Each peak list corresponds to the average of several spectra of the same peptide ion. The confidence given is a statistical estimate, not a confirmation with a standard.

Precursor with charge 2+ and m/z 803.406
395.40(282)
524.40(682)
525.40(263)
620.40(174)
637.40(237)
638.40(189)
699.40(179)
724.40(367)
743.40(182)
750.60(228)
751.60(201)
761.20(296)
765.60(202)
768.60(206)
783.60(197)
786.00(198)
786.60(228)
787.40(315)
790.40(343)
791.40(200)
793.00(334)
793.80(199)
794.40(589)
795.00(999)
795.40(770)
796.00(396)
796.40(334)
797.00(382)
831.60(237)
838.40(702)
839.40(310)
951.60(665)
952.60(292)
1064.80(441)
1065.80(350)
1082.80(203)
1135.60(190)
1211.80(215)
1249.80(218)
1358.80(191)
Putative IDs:
  C(+57.02)GPNILLNSIEGYR: very high, 99%
Mods: carbamidomethylation on C1; Formula: C69H112N20O22S; Theoretical neutral mass: 1604.7981 Da; Share of listed intensity explained: 43%
Fragment matches:
- y7, 838.40
- y4, 524.40
- y8, 951.60
- precursor-H2O^2, 794.40
- y9, 1064.80
- y6, 724.40
- y9 13C, 1065.80
- y7 13C, 839.40
- y3, 395.40
- y5 or b6-H2O, 637.40
- b7-H2O, 750.60
- b11, 1211.80
- b7, 768.60
- b10, 1082.80
- y5-NH3, 620.40

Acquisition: The sample originates from Danio rerio. Acquired with CID fragmentation. Fragments were measured at unit resolution, so match them within 0.5 m/z.